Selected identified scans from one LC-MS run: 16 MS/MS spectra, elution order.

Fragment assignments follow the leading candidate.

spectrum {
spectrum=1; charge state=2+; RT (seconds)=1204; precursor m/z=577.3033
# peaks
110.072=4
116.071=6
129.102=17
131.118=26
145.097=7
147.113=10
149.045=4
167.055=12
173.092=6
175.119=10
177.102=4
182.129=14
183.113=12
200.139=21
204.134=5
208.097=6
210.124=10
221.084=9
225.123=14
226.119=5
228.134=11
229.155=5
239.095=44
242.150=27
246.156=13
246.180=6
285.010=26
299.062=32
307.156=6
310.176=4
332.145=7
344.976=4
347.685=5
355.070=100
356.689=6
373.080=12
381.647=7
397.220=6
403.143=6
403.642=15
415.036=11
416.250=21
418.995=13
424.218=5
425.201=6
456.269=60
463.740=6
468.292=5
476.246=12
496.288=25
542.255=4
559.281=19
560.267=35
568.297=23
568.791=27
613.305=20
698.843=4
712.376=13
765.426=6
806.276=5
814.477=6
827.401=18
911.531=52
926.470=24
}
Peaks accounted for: 175.119 y1 | 246.156 y2 | 476.246 y4 | 613.305 y5 | 307.156 y5++ | 712.376 y6 | 356.689 y6++ | 827.401 y7 | 926.470 y8 | 463.740 y8++ | 228.134 b2 | 347.685 y6-H2O++ | 210.124 b2-H2O | 310.176 b3-NH3 | 424.218 b4-H2O | 425.201 b4-NH3 | 200.139 a2 | 568.297 parent-H2O++ | 568.791 parent-NH3++ | 110.072 immonium H
Best hit: QVVDVHTEAR [99%]

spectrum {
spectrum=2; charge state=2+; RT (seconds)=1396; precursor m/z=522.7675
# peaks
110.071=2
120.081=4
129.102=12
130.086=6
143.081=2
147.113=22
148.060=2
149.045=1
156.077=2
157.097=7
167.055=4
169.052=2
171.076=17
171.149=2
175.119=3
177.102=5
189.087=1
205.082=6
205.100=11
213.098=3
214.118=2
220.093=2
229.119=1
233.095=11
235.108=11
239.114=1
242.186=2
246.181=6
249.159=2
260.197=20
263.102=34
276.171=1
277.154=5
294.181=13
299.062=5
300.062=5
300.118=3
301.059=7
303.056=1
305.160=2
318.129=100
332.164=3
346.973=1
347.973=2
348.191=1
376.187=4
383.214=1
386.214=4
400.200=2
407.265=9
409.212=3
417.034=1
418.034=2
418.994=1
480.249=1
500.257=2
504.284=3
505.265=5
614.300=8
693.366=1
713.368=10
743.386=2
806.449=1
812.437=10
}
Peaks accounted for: 175.119 y1 | 386.214 y4 | 500.257 y5 | 614.300 y6 | 713.368 y7 | 812.437 y8 | 233.095 b2 | 332.164 b3 | 205.100 a2
Best hit: TMVVNNPGGR [90%]

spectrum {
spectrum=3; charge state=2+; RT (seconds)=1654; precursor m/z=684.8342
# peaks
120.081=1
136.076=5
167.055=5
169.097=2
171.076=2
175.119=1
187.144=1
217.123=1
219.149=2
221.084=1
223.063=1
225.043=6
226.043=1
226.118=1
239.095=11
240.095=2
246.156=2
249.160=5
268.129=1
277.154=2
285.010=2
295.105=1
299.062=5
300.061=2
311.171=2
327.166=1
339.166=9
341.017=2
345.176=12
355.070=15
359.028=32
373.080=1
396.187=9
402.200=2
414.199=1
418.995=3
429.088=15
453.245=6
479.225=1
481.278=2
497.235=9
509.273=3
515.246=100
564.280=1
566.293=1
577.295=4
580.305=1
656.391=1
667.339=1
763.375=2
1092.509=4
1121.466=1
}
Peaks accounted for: 564.280 y5 | 763.375 y7 | 1092.509 y10 | 277.154 b2 | 249.160 a2 | 136.076 immonium Y
Best hit: YLSNQAQSQMAK [90%]

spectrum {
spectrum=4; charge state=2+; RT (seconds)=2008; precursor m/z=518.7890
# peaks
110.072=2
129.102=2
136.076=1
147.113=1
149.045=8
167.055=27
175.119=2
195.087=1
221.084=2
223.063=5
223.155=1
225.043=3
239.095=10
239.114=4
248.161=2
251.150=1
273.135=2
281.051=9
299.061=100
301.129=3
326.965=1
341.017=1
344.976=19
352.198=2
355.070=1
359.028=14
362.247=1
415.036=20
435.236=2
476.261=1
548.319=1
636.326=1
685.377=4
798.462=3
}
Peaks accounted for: 175.119 y1 | 435.236 y3 | 548.319 y4 | 685.377 y5 | 798.462 y6 | 239.114 b2 | 352.198 b3 | 110.072 immonium H | 136.076 immonium Y
Best hit: THLHIPYR [90%]

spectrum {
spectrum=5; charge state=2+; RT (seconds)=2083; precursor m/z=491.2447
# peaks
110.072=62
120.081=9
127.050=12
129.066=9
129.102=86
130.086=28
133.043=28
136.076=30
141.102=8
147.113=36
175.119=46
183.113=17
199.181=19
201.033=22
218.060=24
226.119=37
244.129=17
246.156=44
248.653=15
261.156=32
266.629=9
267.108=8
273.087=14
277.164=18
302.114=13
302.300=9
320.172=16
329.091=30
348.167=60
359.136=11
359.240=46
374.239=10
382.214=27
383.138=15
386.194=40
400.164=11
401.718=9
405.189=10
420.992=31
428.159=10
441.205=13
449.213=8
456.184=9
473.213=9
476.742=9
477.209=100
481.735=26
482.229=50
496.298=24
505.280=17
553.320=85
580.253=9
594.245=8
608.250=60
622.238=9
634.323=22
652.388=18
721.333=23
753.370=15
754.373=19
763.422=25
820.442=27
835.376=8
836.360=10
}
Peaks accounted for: 147.113 y1 | 261.156 y2 | 374.239 y3 | 505.280 y4 | 634.323 y5 | 386.194 y6++ | 348.167 b3 | 477.209 b4 | 608.250 b5 | 721.333 b6 | 835.376 b7 | 129.102 y1-H2O | 130.086 y1-NH3 | 244.129 y2-NH3 | 753.370 y6-H2O | 183.113 a2 | 320.172 a3 | 449.213 a4 | 580.253 a5 | 110.072 immonium H
Best hit: (-17.03)-QVHEMLNK [99%]

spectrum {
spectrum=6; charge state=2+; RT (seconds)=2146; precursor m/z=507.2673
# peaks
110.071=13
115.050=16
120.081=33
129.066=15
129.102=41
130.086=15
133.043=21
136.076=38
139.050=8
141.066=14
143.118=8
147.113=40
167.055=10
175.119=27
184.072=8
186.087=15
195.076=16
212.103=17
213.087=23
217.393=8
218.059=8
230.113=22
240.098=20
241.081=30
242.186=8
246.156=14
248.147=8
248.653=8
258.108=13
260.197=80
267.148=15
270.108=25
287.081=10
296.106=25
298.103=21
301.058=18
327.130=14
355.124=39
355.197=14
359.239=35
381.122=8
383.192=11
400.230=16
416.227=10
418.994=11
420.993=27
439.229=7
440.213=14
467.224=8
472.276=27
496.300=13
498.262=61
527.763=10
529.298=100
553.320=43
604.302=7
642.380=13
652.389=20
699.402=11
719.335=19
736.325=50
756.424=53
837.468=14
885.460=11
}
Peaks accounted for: 147.113 y1 | 260.197 y2 | 472.276 y4 | 529.298 y5 | 642.380 y6 | 699.402 y7 | 756.424 y8 | 885.460 y9 | 258.108 b2 | 129.102 y1-H2O | 130.086 y1-NH3 | 242.186 y2-H2O | 240.098 b2-H2O | 241.081 b2-NH3 | 298.103 b3-NH3 | 355.124 b4-NH3 | 467.224 b5-H2O | 736.325 b8-H2O | 230.113 a2 | 498.262 parent-H2O++ | 115.050 internal GG | 213.087 internal PD | 270.108 internal GPD | 383.192 internal LGPD
Best hit: QEGGLGPDLK [99%]

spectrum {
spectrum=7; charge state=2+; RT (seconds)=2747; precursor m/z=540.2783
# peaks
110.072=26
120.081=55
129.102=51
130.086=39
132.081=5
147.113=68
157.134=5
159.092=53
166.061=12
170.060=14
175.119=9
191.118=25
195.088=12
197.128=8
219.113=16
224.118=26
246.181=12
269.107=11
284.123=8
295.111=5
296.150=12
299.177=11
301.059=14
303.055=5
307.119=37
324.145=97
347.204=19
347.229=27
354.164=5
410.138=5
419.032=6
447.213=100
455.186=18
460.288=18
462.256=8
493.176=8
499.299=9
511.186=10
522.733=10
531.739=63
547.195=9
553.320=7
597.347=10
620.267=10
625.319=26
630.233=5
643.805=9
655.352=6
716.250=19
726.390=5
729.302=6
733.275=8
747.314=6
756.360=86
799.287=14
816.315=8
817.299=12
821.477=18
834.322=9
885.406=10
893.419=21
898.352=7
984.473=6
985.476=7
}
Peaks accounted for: 175.119 y1 | 347.204 y3 | 460.288 y4 | 597.347 y5 | 299.177 y5++ | 726.390 y6 | 354.164 b3 | 620.267 b5 | 197.128 a2 | 110.072 immonium H
Best hit: (-17.03)-QLEEHLATR [90%]
Likely interfering peptide: WHMYDTVK (2+, m/z 540.25): 147.113 y1 | 246.181 y2 | 324.145 b2 | 347.229 y3 | 455.186 b3 | 462.256 y4 | 625.319 y5 | 733.275 b5 | 756.360 y6 | 834.322 b6 | 893.419 y7

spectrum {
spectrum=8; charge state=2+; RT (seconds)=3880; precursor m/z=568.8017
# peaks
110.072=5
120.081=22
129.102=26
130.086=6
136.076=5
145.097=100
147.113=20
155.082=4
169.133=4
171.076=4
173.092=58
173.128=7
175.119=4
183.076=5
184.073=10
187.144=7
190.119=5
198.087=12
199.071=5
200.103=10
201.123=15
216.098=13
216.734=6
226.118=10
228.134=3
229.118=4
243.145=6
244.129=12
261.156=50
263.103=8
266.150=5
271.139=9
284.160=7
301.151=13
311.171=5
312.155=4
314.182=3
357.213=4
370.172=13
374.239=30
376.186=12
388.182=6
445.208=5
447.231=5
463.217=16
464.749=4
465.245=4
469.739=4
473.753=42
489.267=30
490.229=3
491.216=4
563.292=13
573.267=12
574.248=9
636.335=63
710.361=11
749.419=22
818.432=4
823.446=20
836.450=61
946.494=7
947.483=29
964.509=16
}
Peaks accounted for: 147.113 y1 | 261.156 y2 | 374.239 y3 | 489.267 y4 | 636.335 y5 | 749.419 y6 | 836.450 y7 | 964.509 y8 | 173.092 b2 | 301.151 b3 | 388.182 b4 | 129.102 y1-H2O | 130.086 y1-NH3 | 243.145 y2-H2O | 244.129 y2-NH3 | 357.213 y3-NH3 | 818.432 y7-H2O | 946.494 y8-H2O | 947.483 y8-NH3 | 473.753 y8-H2O++ | 155.082 b2-H2O | 370.172 b4-H2O | 145.097 a2 | 173.128 internal SI-CO | 198.087 internal QS-H2O | 200.103 internal AQ | 201.123 internal SI | 216.098 internal QS | 228.134 internal IN | 229.118 internal DI | 263.103 internal FD | 376.186 internal IFD | 463.217 internal SIFD | 490.229 internal FDIN | 120.081 immonium F
Best hit: TAQSIFDINK [99%]

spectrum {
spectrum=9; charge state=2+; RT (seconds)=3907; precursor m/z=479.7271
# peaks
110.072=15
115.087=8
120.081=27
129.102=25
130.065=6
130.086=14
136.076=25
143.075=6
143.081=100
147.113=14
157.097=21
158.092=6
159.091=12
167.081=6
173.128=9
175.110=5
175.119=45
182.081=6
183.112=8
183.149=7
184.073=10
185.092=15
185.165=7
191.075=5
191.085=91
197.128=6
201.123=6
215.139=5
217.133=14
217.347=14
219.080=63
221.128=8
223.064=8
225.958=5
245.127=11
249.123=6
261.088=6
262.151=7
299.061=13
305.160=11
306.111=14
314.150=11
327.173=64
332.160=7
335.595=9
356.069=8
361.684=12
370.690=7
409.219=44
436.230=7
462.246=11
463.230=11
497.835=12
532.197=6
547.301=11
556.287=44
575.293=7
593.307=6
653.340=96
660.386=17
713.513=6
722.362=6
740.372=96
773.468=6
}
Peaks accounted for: 175.119 y1 | 262.151 y2 | 409.219 y3 | 556.287 y4 | 653.340 y5 | 327.173 y5++ | 740.372 y6 | 370.690 y6++ | 219.080 b2 | 306.111 b3 | 158.092 y1-NH3 | 245.127 y2-NH3 | 722.362 y6-H2O | 361.684 y6-H2O++ | 191.085 a2 | 157.097 internal SP-CO | 167.081 internal SP-H2O | 185.092 internal SP | 314.150 internal SPF-H2O | 332.160 internal SPF | 120.081 immonium F
Best hit: SMSPFFSR [99%]

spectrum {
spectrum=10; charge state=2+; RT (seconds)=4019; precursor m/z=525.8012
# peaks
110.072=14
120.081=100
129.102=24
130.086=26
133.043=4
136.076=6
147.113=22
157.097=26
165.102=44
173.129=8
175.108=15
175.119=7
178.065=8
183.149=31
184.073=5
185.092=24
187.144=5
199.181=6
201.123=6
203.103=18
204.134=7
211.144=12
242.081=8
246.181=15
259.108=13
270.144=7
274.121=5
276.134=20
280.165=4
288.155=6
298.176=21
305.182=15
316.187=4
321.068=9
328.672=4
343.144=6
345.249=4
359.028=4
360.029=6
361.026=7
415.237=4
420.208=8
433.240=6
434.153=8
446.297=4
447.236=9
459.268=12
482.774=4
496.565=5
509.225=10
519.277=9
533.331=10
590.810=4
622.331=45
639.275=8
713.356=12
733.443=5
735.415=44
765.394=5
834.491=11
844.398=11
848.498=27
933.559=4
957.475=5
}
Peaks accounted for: 175.119 y1 | 459.268 y4 | 622.331 y5 | 735.415 y6 | 848.498 y7 | 203.103 b2 | 316.187 b3 | 185.092 b2-H2O | 298.176 b3-H2O | 175.108 a2 | 136.076 immonium Y
Best hit: TTILYNLGR [99%]
Likely interfering peptide: SPIC(+57.02)C(+57.02)IMGHVDTGK (3+, m/z 525.58): 147.113 y1 | 204.134 y2 | 305.182 y3 | 420.208 y4 | 519.277 y5 | 713.356 y7 | 844.398 y8

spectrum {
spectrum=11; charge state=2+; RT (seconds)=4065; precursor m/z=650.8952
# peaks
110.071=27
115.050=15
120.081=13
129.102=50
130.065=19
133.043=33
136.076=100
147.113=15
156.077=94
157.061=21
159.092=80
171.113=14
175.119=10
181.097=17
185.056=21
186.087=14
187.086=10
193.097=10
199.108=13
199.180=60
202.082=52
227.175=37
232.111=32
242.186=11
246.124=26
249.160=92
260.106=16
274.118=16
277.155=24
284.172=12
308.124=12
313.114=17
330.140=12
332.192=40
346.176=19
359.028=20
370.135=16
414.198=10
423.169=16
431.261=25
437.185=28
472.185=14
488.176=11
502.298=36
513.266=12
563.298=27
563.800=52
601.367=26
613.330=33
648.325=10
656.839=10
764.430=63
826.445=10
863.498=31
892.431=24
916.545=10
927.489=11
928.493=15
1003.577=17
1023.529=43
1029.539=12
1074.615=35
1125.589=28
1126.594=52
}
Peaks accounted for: 147.113 y1 | 916.545 y9 | 1003.577 y10 | 1074.615 y11 | 227.175 b2 | 129.102 y1-H2O | 199.180 a2
Best hit: ILASGANVILTTK [90%]
Likely interfering peptide: LYC(+57.02)VYVAVGQK (2+, m/z 650.34): 277.155 b2 | 332.192 y3 | 431.261 y4 | 437.185 b3 | 502.298 y5 | 601.367 y6 | 764.430 y7 | 863.498 y8 | 1023.529 y9

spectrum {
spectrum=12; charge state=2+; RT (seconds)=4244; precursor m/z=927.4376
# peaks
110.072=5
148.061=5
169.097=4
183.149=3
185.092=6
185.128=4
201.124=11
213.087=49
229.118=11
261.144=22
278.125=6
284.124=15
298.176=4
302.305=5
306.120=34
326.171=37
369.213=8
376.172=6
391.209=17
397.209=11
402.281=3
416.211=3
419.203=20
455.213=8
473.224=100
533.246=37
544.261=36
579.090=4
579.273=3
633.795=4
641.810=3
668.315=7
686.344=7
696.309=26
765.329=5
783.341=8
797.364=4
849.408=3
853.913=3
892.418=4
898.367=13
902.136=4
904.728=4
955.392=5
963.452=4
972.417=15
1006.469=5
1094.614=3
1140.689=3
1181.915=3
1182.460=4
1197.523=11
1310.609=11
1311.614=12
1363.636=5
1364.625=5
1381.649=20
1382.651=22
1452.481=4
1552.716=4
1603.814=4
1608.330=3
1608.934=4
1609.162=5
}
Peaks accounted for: 148.061 y1 | 261.144 y2 | 376.172 y3 | 473.224 y4 | 544.261 y5 | 306.120 b3 | 419.203 b4 | 533.246 b5 | 696.309 b6 | 783.341 b7 | 898.367 b8 | 955.392 b9 | 1197.523 b10 | 1310.609 b11 | 1381.649 b12 | 797.364 b14++ | 853.913 b15++ | 455.213 y4-H2O | 765.329 b7-H2O | 1363.636 b12-H2O | 1364.625 b12-NH3 | 278.125 a3 | 391.209 a4 | 668.315 a6 | 169.097 internal AP | 185.092 internal PD-CO | 185.128 internal IA | 201.124 internal DL-CO | 213.087 internal PD | 229.118 internal DL | 284.124 internal APD | 326.171 internal PDL | 397.209 internal IAPD | 110.072 immonium H | 1311.614 b11 isotope | 1382.651 b12 isotope
Best hit: (-17.03)-QGHINYSDGK(+114.04)IAPDLE [99%]

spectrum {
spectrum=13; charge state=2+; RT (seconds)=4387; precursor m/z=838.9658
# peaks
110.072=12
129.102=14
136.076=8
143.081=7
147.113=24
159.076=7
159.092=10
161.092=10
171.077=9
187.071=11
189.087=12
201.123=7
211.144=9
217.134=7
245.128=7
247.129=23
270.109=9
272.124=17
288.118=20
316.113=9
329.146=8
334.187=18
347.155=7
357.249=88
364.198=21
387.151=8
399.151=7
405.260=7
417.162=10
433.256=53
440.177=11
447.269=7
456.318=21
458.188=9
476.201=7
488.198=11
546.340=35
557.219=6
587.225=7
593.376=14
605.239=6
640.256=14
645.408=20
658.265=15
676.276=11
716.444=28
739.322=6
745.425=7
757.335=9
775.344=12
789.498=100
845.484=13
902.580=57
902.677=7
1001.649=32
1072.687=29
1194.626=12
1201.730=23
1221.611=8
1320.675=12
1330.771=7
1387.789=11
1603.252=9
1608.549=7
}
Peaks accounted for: 147.113 y1 | 357.249 y3 | 456.318 y4 | 593.376 y5 | 789.498 y7 | 902.580 y8 | 1001.649 y9 | 1072.687 y10 | 1201.730 y11 | 1330.771 y12 | 1387.789 y13 | 189.087 b2 | 347.155 b4 | 476.201 b5 | 605.239 b6 | 676.276 b7 | 775.344 b8 | 1221.611 b12 | 1320.675 b13 | 129.102 y1-H2O | 171.077 b2-H2O | 272.124 b3-H2O | 329.146 b4-H2O | 458.188 b5-H2O | 587.225 b6-H2O | 658.265 b7-H2O | 757.335 b8-H2O | 161.092 a2 | 159.076 internal TG | 187.071 internal GE | 211.144 internal LP | 270.109 internal TGE-H2O | 288.118 internal TGE | 316.113 internal GEE | 334.187 internal PVH | 387.151 internal GEEA | 417.162 internal TGEE | 433.256 internal PVHV | 447.269 internal LPVH | 110.072 immonium H
Best hit: TSTGEEAVLPVHVPLK [99%]

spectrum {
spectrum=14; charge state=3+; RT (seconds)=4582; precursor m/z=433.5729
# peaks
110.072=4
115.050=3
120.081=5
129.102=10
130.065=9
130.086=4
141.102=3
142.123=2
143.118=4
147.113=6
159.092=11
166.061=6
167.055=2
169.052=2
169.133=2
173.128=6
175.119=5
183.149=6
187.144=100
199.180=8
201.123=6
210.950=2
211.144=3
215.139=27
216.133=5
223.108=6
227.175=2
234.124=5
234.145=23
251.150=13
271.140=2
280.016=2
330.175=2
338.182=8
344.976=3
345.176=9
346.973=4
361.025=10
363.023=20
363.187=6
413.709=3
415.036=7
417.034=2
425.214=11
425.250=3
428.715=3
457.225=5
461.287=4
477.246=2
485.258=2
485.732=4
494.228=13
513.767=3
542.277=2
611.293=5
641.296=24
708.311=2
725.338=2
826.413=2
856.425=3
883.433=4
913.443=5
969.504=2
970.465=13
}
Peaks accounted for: 175.119 y1 | 338.182 y2 | 425.214 y3 | 611.293 y4 | 725.338 y5 | 251.150 b2 | 461.287 b4 | 708.311 y5-NH3 | 110.072 immonium H | 159.092 immonium W
Best hit: IHPILNWSYR [90%]

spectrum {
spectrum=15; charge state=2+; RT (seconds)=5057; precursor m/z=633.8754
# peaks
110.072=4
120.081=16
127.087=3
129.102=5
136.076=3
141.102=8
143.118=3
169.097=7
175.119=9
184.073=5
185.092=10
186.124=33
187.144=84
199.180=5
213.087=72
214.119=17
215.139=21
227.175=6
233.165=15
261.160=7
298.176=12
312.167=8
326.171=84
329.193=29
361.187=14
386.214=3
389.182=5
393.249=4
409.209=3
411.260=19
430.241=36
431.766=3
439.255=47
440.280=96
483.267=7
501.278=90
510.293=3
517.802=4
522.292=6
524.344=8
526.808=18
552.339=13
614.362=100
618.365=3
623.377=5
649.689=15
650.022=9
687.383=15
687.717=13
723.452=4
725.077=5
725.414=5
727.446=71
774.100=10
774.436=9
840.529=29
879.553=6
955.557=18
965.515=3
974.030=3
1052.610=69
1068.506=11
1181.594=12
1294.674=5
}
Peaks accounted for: 175.119 y1 | 329.193 y3 | 430.241 y4 | 501.278 y5 | 614.362 y6 | 727.446 y7 | 840.529 y8 | 955.557 y9 | 1052.610 y10 | 526.808 y10++ | 215.139 b2 | 312.167 y3-NH3 | 483.267 y5-H2O | 517.802 y10-H2O++ | 409.209 b4-H2O | 522.292 b5-H2O | 187.144 a2 | 185.092 internal PD-CO | 199.180 internal IL-CO | 213.087 internal PD | 227.175 internal IL | 326.171 internal LPD | 439.255 internal LPDI | 552.339 internal PDILI | 623.377 internal PDILIA
Best hit: TLPDILIATPGR [99%]

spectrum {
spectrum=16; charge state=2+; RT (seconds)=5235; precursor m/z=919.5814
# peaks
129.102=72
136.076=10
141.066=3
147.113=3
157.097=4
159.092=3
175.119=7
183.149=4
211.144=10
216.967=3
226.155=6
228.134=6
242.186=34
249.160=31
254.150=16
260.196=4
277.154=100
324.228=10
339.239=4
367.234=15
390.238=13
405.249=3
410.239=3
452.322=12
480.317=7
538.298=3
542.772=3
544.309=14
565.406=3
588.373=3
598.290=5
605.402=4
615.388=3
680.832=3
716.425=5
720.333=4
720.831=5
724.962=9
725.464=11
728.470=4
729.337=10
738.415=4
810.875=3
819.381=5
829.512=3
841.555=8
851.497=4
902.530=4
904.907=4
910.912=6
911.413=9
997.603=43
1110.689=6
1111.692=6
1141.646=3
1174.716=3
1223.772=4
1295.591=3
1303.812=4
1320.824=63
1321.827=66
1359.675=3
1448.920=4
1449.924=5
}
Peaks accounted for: 147.113 y1 | 260.196 y2 | 588.373 y5 | 716.425 y6 | 829.512 y7 | 997.603 y9 | 1110.689 y10 | 1223.772 y11 | 1320.824 y12 | 1448.920 y13 | 724.962 y13++ | 277.154 b2 | 390.238 b3 | 615.388 b5 | 728.470 b6 | 841.555 b7 | 129.102 y1-H2O | 242.186 y2-H2O | 249.160 a2 | 183.149 internal PL-CO | 211.144 internal PL | 226.155 internal KP | 324.228 internal PLL | 339.239 internal IKP | 405.249 internal YIK | 410.239 internal PAIQ | 452.322 internal IKPL | 538.298 internal PAIQQ | 605.402 internal PLLPAI | 136.076 immonium Y | 725.464 y13++ isotope | 1111.692 y10 isotope | 1321.827 y12 isotope | 1449.924 y13 isotope
Best hit: IYIKPLLPAIQQSLLK [99%]

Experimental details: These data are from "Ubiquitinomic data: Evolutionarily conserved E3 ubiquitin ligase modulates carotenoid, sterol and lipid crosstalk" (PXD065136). Sample species: Phaffia rhodozyma. Protein cleavage by trypsin. Spectra were recorded on Q Exactive HF-X using HCD fragmentation.